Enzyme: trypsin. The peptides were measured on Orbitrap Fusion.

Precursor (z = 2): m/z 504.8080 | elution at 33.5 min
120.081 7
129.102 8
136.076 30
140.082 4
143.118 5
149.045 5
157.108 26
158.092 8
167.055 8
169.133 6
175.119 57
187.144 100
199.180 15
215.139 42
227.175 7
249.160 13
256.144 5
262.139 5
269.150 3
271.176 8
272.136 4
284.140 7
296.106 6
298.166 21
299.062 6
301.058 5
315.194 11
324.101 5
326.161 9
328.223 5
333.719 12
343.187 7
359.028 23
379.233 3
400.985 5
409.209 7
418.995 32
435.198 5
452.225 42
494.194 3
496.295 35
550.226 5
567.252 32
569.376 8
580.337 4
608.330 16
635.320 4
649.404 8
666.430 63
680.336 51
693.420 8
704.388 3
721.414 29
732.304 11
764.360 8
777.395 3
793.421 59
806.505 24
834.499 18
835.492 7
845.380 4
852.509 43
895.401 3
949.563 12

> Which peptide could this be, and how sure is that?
{"RWPPALLR": "high, 99%"}

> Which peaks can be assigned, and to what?
y6 at 666.430, y1 at 175.119, y7 at 852.509, parent-NH3(2+) at 496.295, b6 at 721.414, y1-H2O at 157.108, a7 at 806.505, b7 at 834.499, b5 at 608.330, y6(2+) at 333.719, a2 at 315.194, b2-NH3 at 326.161, a6 at 693.420, y5 at 569.376, y1-NH3 at 158.092, y2-NH3 at 271.176, y6-NH3 at 649.404, b2 at 343.187, a5 at 580.337, b4(2+) at 269.150, b6-NH3 at 704.388, int(PPAL) at 379.233

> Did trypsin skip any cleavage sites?
The count is 1, after R1.

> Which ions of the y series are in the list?
y1, y5, y6 and y7.

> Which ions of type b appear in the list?
b2, b4, b5, b6 and b7.

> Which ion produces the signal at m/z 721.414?
The signal at m/z 721.414 is annotated b6: the first 6 residues (RWPPAL), charge 1+.